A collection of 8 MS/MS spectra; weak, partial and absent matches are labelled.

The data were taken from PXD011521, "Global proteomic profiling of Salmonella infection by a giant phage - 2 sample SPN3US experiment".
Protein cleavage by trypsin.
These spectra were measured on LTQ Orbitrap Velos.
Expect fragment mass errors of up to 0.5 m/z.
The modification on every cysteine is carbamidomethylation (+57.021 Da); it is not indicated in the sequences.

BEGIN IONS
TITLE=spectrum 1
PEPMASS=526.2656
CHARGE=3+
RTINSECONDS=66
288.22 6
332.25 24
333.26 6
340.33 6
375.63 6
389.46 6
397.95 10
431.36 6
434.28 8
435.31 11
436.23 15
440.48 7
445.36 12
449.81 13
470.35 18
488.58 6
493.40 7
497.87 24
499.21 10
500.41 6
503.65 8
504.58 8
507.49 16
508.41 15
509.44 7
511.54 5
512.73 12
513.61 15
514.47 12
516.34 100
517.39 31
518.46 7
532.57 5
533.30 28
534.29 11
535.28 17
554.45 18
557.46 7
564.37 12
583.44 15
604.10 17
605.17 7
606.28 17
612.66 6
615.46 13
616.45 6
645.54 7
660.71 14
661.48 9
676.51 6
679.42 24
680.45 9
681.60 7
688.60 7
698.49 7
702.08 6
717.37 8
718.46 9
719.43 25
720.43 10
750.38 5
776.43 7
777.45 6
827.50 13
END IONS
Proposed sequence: LSGLVLDEADEM(ox)LR, 99%
Elemental formula: C66H113N17O25S
Measured neutral mass: 1575.775 Da
Residues whose order the peaks leave open: L1-G3, L13-R14
Matched peaks: 288.22 y2, 435.31 y3, 449.81 b9(2+), 470.35 b5, 497.87 y8(2+), 507.49 b10(2+), 554.45 y9(2+), 564.37 y4, 583.44 b6, 604.10 y10(2+), 660.71 y11(2+), 679.42 y5, 680.45 y5 isotope, 698.49 b7, 750.38 y6, 827.50 b8

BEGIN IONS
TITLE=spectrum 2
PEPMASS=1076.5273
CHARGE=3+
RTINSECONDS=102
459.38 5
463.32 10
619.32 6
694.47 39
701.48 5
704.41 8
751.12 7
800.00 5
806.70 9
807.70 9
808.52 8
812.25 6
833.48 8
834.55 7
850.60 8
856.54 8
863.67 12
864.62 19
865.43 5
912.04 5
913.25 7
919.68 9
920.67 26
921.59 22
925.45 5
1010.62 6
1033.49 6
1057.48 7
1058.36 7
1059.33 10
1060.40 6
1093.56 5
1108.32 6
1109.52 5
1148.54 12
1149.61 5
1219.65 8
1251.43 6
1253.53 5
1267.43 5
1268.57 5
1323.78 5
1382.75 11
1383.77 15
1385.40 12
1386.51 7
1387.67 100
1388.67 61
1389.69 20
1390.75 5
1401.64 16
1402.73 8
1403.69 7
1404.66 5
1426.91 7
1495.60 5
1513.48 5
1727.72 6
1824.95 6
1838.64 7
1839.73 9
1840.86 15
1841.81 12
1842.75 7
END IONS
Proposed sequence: VVFLPDYNVSVAEM(ox)M(ox)IPAADISEQISTAGK, 90%
Elemental formula: C142H227N33O48S2
Measured neutral mass: 3226.560 Da
Residues whose order the peaks leave open: V1-L4, P5-M15, P17-A18, I21-S22, Q24-I25, T27-K30
Matched peaks: 459.38 b4, 463.32 y5, 694.47 y14(2+), 704.41 y7, 751.12 y15(2+), 833.48 y8, 864.62 b15(2+), 912.04 b16-18(2+), 920.67 y9 or b16(2+), 1033.49 y10, 1148.54 y11, 1149.61 y11 isotope, 1219.65 y12, 1385.40 y26(2+), 1387.67 y14, 1388.67 y14 isotope, 1426.91 b26(2+), 1727.72 b15, 1840.86 b16, 1841.81 b16 isotope

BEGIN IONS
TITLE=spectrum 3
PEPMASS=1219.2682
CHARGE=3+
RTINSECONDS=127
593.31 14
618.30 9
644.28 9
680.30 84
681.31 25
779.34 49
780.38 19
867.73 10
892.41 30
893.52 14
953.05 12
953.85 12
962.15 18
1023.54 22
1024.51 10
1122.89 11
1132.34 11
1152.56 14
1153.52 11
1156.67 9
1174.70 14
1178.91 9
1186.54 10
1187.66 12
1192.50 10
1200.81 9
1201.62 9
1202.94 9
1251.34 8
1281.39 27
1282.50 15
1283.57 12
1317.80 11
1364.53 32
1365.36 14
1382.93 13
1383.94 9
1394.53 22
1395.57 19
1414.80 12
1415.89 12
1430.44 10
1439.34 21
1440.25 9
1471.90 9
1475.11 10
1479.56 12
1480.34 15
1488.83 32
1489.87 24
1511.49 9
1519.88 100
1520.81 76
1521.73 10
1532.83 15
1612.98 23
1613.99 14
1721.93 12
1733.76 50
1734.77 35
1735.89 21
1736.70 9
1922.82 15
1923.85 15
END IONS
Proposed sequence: TLGCWPLTGAVESHAQTLPEIIEEMLVSTTSER, 90%
Elemental formula: C158H255N41O54S2
Measured neutral mass: 3654.783 Da
Residues whose order the peaks leave open: T1-C4, P6-L7, G9-V11, S13-L18, P19-I21, T29-R33
Matched peaks: 593.31 y5, 618.30 b5, 680.30 y6, 681.31 y6 isotope, 779.34 y7, 780.38 y7 isotope, 892.41 y8, 893.52 y8 isotope, 953.05 b18-18(2+), 962.15 b18(2+), 1023.54 y9, 1024.51 y9 isotope, 1152.56 y10, 1153.52 y10 isotope, 1156.67 b11, 1186.54 y21(2+), 1281.39 y11, 1282.50 y11 isotope, 1364.53 y25(2+), 1382.93 b25(2+), 1394.53 y12, 1395.57 y12 isotope, 1414.80 y26(2+), 1439.34 b26(2+), 1488.83 b27(2+), 1519.88 y28(2+), 1612.98 y29(2+), 1733.76 y15, 1734.77 y15 isotope, 1922.82 b18, 1923.85 b18 isotope

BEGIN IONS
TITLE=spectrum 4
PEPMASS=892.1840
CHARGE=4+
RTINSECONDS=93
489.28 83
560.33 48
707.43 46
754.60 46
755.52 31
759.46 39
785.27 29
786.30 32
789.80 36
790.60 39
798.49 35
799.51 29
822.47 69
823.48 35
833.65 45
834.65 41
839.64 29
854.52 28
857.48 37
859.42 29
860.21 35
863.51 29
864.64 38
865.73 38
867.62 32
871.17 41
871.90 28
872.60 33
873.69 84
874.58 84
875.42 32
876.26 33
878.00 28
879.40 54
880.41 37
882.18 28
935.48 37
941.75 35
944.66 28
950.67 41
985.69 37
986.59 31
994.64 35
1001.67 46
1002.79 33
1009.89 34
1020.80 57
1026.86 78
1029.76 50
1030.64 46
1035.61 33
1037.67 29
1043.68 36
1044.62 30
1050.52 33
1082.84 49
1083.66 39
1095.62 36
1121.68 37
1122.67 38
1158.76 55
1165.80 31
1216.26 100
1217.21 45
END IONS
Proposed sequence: LIVLGGPAM(ox)NIGLGGGAASSM(ox)ASGQSDADLDFASVQR, 90%
Elemental formula: C149H245N43O54S2
Measured neutral mass: 3564.707 Da
Residues whose order the peaks leave open: L1-I11, G12-A18, S20-M21, A22-S23, G24-S26, S34-R37
Matched peaks: 489.28 y4, 560.33 y5, 707.43 y6, 822.47 y7, 823.48 y7 isotope, 833.65 b19(2+), 935.48 y8, 950.67 b21(2+), 994.64 y19(2+), 1029.76 b23(2+), 1050.52 y9, 1095.62 b11, 1121.68 y10, 1165.80 b26(2+)

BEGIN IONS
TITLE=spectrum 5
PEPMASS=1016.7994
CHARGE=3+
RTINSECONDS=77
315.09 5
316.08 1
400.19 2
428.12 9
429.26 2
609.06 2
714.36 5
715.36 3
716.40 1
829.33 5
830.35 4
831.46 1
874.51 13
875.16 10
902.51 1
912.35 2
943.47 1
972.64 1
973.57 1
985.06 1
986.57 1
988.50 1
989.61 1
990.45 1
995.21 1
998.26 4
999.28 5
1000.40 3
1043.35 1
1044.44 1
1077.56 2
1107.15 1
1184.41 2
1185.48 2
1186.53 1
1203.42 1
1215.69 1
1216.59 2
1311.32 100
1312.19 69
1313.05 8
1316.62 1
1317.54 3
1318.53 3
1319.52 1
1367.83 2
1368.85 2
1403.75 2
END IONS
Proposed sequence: DQAIPPTINLDNPDEGCDLDFVPHEAR, 60%
Measured neutral mass: 3047.376 Da
Matched peaks: 315.09 b3, 428.12 b4, 429.26 b4 isotope, 874.51 y23(3+), 1311.32 y23(2+), 1367.83 y24(2+)

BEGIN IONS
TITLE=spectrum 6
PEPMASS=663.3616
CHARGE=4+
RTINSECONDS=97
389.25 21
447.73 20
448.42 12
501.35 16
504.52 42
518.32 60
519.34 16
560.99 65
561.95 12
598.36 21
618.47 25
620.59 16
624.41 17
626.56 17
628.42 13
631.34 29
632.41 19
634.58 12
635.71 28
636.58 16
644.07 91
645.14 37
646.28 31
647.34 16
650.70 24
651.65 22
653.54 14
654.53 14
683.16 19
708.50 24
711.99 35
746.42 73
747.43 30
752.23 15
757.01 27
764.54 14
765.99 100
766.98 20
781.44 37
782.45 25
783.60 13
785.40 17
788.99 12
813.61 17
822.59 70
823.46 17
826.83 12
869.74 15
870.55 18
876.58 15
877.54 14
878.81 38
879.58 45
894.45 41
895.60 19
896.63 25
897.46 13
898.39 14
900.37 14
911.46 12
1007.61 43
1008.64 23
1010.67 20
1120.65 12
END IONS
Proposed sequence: LLQVGGNVLLLDEPTNDLDIETLR, 90%
Elemental formula: C116H196N30O40
Measured neutral mass: 2649.417 Da
Residues whose order the peaks leave open: L1-V8, P14-D17, T22-R24
Matched peaks: 389.25 y3, 518.32 y4, 519.34 y4 isotope, 618.47 b12(2+), 631.34 y5, 644.07 y11(2+), 683.16 b13(2+), 708.50 y12(2+), 746.42 y6, 747.43 y6 isotope, 765.99 y13(2+), 781.44 b8, 822.59 y14(2+), 878.81 y15(2+), 894.45 b9, 895.60 b9 isotope, 896.63 b17(2+), 1007.61 b10, 1008.64 b10 isotope, 1010.67 b19(2+), 1120.65 b11

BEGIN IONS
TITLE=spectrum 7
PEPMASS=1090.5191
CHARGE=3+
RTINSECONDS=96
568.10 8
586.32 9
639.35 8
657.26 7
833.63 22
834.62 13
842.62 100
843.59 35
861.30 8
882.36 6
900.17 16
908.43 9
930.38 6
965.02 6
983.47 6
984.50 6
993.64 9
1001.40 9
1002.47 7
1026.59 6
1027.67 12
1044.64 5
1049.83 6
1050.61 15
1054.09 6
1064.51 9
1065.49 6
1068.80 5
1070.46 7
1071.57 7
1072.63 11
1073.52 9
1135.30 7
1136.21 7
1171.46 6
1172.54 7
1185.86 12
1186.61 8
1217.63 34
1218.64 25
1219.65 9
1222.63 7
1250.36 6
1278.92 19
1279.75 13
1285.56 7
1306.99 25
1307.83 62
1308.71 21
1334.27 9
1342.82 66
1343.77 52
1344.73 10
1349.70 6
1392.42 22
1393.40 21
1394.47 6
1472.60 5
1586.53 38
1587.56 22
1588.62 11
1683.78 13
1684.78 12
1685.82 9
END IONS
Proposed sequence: GDGEQVAGGETVANWDPHTMPVITEVSGFIR, 45% / GDGEQVAGGETVANWDPHTMPVITEVAGYIR, 40%
More than one sequence is compatible with the scan.
Measured neutral mass: 3268.535 Da
Matched peaks for the leading candidate: 568.10 b6-18, 586.32 b6 or b13(2+), 657.26 b7, 842.62 y15(2+) or b17(2+), 882.36 b10-18, 900.17 b10 or y16(2+), 908.43 y8, 1001.40 b11, 1002.47 b11 isotope, 1049.83 y18(2+), 1135.30 y20(2+), 1171.46 b13, 1172.54 b23-18(2+), 1185.86 y21(2+), 1217.63 y11, 1218.64 y11 isotope, 1250.36 y22(2+), 1278.92 y23(2+), 1285.56 b14, 1306.99 y24(2+), 1342.82 y25(2+), 1392.42 y26(2+), 1586.53 b16 or y14, 1683.78 y15, 1684.78 y15 isotope

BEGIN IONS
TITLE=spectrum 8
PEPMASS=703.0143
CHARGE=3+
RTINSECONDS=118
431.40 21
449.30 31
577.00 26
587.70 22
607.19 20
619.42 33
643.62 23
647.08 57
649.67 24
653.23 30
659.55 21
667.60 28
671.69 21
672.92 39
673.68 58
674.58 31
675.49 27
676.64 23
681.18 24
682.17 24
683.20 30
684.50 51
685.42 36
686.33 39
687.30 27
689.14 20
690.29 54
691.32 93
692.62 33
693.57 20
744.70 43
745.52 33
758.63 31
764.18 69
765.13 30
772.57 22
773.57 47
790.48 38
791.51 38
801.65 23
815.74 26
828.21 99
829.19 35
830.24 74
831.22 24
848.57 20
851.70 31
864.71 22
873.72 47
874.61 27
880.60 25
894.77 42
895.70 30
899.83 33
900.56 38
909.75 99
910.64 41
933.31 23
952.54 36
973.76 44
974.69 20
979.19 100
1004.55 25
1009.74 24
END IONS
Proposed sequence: VSISTTMGAGVAVDQAGLSASAN, 90%
Elemental formula: C86H147N25O34S
Measured neutral mass: 2106.021 Da
Residues whose order the peaks leave open: V1-A9, G10-V11, A12-V13, D14-Q15, A20-S21, A22-N23
Matched peaks: 449.30 y5, 587.70 b13(2+), 619.42 y7, 690.29 y8, 773.57 b17(2+), 830.24 b18(2+), 848.57 b9, 873.72 b19(2+), 933.31 y10, 952.54 b21(2+), 1004.55 b11